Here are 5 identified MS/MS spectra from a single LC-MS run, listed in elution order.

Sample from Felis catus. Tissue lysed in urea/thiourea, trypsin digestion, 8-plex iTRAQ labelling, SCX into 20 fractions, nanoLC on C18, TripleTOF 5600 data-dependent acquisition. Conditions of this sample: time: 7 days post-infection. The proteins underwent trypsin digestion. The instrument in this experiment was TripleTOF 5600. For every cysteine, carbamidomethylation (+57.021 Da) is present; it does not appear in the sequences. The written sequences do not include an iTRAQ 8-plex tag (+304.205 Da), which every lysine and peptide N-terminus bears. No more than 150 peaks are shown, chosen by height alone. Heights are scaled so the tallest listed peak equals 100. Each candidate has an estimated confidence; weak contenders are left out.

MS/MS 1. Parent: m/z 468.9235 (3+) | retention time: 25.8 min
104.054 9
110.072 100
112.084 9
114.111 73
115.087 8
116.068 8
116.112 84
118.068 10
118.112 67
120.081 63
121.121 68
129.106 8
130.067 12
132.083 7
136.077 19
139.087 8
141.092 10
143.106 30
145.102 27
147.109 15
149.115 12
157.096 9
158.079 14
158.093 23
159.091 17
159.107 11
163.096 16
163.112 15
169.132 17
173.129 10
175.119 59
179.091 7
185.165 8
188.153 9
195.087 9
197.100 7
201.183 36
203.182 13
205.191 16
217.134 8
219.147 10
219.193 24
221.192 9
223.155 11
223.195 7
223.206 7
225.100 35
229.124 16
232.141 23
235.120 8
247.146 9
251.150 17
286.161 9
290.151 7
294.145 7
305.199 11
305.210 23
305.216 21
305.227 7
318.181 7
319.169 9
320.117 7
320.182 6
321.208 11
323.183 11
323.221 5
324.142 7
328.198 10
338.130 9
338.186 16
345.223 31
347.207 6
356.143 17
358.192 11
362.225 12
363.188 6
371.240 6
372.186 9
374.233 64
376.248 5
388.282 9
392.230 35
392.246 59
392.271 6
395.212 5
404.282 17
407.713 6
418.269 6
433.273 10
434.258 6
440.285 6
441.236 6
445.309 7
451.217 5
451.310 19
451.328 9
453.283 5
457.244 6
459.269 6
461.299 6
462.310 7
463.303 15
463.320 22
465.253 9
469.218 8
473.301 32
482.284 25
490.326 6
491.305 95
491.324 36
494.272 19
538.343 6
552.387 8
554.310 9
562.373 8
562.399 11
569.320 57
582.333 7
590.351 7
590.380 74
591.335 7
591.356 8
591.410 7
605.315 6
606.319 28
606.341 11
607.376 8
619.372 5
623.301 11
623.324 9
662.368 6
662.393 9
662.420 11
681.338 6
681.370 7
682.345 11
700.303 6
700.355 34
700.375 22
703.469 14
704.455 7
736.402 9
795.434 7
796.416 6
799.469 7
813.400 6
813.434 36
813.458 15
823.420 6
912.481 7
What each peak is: 175.119 is y1+; 345.223 is y3+; 591.356 is y5+; 662.393 is y6+; 799.469 is y7+; 606.319 is b2+; 372.186 is b3++; 407.713 is b4++; 457.244 is b5++; 158.093 is y1-NH3+; 328.198 is y3-NH3+; 323.183 is y6-NH3++; 363.188 is b3-H2O++; 796.416 is b4-H2O+; 463.303 is a1+; 110.072 is immonium H; 159.091 is immonium W; 305.210 is whole tag; 114.111 is tag reporter; 116.112 is tag reporter; 118.112 is tag reporter; 121.121 is tag reporter
Top hit: WDHAVFVAR [95%]
Formula: C59[13C]7H97N18[15N]O15

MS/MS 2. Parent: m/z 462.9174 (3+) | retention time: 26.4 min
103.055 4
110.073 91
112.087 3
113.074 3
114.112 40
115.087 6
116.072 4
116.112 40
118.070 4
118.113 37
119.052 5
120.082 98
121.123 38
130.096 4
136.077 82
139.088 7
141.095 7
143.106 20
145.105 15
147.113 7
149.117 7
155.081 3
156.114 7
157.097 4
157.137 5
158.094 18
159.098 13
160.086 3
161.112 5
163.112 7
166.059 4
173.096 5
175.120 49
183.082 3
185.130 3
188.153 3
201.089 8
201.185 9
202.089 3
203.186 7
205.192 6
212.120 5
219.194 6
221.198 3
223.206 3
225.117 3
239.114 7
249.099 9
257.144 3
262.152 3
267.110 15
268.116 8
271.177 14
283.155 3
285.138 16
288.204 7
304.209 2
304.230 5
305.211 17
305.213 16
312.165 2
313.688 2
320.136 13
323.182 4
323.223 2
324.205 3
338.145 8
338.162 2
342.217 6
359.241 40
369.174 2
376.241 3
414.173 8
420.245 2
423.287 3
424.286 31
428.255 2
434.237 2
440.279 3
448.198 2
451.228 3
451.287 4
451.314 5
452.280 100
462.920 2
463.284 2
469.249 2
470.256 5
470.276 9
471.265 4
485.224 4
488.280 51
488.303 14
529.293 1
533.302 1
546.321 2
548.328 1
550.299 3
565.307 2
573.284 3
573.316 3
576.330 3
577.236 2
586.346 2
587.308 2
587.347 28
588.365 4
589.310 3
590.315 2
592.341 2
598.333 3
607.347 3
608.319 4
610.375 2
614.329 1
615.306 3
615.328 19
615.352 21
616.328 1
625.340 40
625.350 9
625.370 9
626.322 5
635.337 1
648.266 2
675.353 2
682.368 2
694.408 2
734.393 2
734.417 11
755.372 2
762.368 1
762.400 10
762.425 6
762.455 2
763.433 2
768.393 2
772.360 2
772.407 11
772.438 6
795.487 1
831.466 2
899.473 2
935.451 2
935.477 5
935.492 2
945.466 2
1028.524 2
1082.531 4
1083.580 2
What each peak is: 175.120 is y1+; 288.204 is y2+; 359.241 is y3+; 488.280 is y4+; 625.340 is y5+; 772.407 is y6+; 935.477 is y7+; 452.280 is b1+; 615.352 is b2+; 762.425 is b3+; 899.473 is b4+; 1028.524 is b5+; 158.094 is y1-NH3+; 271.177 is y2-NH3+; 342.217 is y3-NH3+; 470.276 is y4-H2O+; 471.265 is y4-NH3+; 608.319 is y5-NH3+; 755.372 is y6-NH3+; 424.286 is a1+; 587.347 is a2+; 734.417 is a3+; 462.920 is precursor+++; 185.130 is internal-AL; 201.089 is internal-EA; 239.114 is internal-HE-CO; 249.099 is internal-HE-H2O; 267.110 is internal-HE; 285.138 is internal-FH; 320.136 is internal-HEA-H2O; 338.145 is internal-HEA; 448.198 is internal-YFH; 451.228 is internal-HEAL; 110.073 is immonium H; 112.087 is immonium R-NH3; 136.077 is immonium Y; 305.213 is whole tag; 114.112 is tag reporter; 116.112 is tag reporter; 118.113 is tag reporter; 202.089 is internal-EA isotope; 763.433 is b3+ isotope
Top hit: FYFHEALR [99%]
Formula: C60[13C]7H95N16[15N]O15

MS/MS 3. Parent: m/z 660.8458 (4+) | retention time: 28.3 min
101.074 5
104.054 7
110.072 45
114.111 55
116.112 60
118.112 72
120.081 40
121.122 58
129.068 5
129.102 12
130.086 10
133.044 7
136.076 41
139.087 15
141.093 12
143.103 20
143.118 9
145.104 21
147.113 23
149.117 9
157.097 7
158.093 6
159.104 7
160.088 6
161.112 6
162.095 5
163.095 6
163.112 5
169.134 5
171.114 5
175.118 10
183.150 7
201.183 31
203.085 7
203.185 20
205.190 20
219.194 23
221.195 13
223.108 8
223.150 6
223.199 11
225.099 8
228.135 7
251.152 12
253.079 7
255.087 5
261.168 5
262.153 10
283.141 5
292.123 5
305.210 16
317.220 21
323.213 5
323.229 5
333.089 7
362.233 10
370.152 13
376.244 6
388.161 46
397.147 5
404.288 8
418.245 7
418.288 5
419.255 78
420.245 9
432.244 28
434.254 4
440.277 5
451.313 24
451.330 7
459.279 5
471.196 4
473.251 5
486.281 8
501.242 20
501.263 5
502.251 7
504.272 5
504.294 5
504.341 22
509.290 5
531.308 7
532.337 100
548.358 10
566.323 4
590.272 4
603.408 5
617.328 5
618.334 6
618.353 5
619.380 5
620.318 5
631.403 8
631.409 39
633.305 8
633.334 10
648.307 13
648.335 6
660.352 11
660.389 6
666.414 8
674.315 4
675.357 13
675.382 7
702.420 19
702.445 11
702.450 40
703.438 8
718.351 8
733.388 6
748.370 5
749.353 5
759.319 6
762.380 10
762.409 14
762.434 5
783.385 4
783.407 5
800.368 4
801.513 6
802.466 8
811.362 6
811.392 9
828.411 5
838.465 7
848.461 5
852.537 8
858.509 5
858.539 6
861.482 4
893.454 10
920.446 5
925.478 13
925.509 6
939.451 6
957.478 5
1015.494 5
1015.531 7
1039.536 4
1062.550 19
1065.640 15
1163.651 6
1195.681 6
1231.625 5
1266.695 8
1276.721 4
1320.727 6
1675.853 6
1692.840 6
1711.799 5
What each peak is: 451.313 is y1+; 666.414 is y3+; 838.465 is y5+; 925.478 is y6+; 1062.550 is y7+; 1711.799 is y13+; 920.446 is y15++; 419.255 is b1+; 532.337 is b2+; 631.409 is b3+; 702.445 is b4+; 801.513 is b5+; 858.539 is b6+; 893.454 is b15-NH3++; 504.341 is a2+; 603.408 is a3+; 228.135 is internal-AVG; 333.089 is internal-CDG; 397.147 is internal-HSGD; 110.072 is immonium H; 133.044 is immonium C(cam); 114.111 is tag reporter; 116.112 is tag reporter; 118.112 is tag reporter; 121.122 is tag reporter
Top hit: NIVAVGAGFCDGLHSGDNTK [99%]
Formula: C99[13C]14H182N32[15N]2O36S

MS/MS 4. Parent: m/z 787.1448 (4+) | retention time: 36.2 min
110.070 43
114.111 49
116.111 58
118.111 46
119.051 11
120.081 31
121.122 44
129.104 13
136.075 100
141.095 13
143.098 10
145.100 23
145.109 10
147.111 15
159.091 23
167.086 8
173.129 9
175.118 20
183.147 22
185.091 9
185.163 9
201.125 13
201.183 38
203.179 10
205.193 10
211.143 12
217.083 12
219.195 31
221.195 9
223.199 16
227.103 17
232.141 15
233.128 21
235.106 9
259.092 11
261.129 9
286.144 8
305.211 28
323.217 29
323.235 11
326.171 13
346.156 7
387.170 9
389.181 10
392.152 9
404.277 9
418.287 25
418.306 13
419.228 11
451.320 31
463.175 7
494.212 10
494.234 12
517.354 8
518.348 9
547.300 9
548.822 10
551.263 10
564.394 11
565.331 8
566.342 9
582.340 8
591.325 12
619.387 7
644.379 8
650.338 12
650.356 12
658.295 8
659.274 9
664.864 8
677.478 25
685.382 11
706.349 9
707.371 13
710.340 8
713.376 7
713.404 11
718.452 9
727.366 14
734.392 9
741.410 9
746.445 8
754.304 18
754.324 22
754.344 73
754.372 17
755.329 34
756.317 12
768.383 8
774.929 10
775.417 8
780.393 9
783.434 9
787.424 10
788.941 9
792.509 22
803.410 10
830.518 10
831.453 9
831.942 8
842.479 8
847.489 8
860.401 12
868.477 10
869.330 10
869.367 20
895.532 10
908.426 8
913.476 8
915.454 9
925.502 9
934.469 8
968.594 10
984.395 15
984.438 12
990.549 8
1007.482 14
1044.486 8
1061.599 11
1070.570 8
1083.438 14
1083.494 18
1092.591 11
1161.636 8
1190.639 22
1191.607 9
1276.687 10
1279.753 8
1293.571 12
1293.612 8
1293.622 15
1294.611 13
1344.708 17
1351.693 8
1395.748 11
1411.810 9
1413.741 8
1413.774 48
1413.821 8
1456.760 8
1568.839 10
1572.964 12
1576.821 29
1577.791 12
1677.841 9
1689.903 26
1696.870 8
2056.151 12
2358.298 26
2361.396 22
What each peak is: 175.118 is y1+; 232.141 is y2+; 494.212 is y4+; 754.344 is y6+; 869.367 is y7+; 984.395 is y8+; 1293.622 is y11+; 968.594 is b7+; 548.822 is b8++; 1413.774 is b11+; 1576.821 is b12+; 1689.903 is b13+; 346.156 is y3-NH3+; 1395.748 is b11-H2O+; 780.393 is b12-NH3++; 110.070 is immonium H; 136.075 is immonium Y; 305.211 is whole tag; 114.111 is tag reporter; 116.111 is tag reporter; 118.111 is tag reporter; 121.122 is tag reporter
Top hit: HGGLSLVQTTDYIYPIVDDPYMMGR [99%]
Formula: C134[13C]7H217N34[15N]O42S2

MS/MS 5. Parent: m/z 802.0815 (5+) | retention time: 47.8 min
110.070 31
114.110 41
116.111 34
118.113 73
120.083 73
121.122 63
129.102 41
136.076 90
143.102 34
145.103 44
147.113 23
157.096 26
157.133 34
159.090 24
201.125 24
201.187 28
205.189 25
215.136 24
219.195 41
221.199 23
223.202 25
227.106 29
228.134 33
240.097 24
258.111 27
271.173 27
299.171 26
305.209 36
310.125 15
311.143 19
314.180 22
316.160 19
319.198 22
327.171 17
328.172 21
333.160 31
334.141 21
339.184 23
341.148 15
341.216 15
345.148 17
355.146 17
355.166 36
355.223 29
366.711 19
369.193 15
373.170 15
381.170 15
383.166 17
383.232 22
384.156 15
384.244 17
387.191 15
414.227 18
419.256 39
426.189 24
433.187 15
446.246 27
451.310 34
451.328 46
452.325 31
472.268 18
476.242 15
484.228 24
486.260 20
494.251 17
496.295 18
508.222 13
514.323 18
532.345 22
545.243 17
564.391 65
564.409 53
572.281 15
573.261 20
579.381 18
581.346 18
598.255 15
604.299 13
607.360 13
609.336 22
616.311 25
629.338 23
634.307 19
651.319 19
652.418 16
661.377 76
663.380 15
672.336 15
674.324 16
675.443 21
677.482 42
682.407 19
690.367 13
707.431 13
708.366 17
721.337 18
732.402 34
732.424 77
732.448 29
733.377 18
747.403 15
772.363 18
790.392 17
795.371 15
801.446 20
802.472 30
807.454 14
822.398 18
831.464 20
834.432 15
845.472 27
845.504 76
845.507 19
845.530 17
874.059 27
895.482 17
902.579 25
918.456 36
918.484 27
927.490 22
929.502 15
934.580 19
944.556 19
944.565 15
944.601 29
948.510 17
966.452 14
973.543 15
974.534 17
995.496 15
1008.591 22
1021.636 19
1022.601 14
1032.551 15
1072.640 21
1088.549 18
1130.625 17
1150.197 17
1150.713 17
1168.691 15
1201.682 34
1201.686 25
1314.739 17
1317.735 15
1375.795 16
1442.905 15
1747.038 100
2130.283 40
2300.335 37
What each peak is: 451.310 is y1+; 564.409 is y2+; 677.482 is y3+; 934.580 is y5+; 1021.636 is y6+; 1168.691 is y7+; 419.256 is b1+; 532.345 is b2+; 661.377 is b3+; 732.424 is b4+; 845.504 is b5+; 944.556 is b6+; 1072.640 is b7+; 1201.682 is b8+; 1314.739 is b9+; 1747.038 is b10+; 1008.591 is b13++; 1150.197 is b16++; 1022.601 is y18-H2O++; 514.323 is b2-H2O+; 1375.795 is b22-NH3++; 228.134 is internal-GVA; 299.171 is internal-GVAA; 341.216 is internal-IVQ; 305.209 is whole tag; 114.110 is tag reporter; 116.111 is tag reporter; 118.113 is tag reporter; 121.122 is tag reporter
Top hit: NLEAIVQEIKPTALIGVAAIGGAFSEQILK [99%]
Formula: C162[13C]21H309N44[15N]3O51